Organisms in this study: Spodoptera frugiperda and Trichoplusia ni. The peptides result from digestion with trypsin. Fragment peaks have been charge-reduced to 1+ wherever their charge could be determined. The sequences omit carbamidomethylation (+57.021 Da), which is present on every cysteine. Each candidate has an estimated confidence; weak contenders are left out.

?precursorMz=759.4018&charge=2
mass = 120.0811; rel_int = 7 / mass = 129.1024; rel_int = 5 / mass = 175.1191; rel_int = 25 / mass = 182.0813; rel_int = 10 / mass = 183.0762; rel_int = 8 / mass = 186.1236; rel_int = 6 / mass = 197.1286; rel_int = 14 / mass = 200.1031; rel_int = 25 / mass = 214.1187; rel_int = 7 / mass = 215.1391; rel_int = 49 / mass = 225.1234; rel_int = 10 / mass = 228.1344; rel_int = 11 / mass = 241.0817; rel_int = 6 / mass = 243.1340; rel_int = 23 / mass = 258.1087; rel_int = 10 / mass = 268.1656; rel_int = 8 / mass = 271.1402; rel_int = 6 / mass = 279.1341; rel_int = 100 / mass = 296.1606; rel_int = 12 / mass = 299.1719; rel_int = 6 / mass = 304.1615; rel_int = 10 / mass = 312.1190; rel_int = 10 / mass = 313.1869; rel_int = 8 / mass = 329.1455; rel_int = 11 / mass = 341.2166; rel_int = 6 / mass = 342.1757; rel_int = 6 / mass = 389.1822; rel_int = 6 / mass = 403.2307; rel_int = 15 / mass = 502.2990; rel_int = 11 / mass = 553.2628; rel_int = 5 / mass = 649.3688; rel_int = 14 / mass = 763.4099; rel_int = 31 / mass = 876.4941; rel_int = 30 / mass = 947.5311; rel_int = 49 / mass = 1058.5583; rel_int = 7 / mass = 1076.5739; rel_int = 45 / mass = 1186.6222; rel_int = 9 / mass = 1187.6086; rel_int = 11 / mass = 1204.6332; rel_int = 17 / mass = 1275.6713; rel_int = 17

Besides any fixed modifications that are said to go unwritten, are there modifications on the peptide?
None to report.

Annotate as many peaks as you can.
175.1191: y1
304.1615: y2
403.2307: y3
502.2990: y4
649.3688: y5
763.4099: y6
876.4941: y7
947.5311: y8
1076.5739: y9
1204.6332: y10
1275.6713: y11
243.1340: b2
1058.5583: y9-H2O
1186.6222: y10-H2O
1187.6086: y10-NH3
225.1234: b2-H2O
296.1606: b3-H2O
553.2628: b5-H2O
215.1391: a2
200.1031: internal-AQ
228.1344: internal-LN
258.1087: internal-QE
299.1719: internal-ALN
313.1869: internal-LAQ
329.1455: internal-AQE
120.0811: imm. F

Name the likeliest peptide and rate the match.
- ELAQEALNFVVER | confident, 99%

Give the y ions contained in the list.
y1, y2, y3, y4, y5, y6, y7, y8, y9, y10 and y11.

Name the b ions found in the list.
b2.